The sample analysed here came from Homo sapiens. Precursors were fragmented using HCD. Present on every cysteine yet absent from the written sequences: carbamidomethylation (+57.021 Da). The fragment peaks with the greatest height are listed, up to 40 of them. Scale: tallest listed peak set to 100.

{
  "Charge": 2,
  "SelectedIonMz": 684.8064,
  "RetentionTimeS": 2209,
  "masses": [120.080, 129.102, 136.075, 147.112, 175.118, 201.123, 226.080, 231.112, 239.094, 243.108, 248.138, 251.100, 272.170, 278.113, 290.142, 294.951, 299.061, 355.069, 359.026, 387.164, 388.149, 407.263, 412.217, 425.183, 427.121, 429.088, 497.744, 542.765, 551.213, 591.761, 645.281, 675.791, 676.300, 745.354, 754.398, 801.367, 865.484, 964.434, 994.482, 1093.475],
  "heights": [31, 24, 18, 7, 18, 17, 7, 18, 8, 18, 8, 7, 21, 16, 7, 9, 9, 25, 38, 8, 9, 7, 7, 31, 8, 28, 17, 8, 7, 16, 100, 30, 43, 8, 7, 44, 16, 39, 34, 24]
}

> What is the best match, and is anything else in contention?
QFEYGVPEEDR (confidence 99%)

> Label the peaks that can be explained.
175.118 = y1, 290.142 = y2, 645.281 = y5, 801.367 = y7, 964.434 = y8, 1093.475 = y9, 387.164 = b3-H2O, 388.149 = b3-NH3, 551.213 = b4-NH3, 248.138 = a2, 675.791 = parent-H2O^2, 120.080 = Imm-F, 136.075 = Imm-Y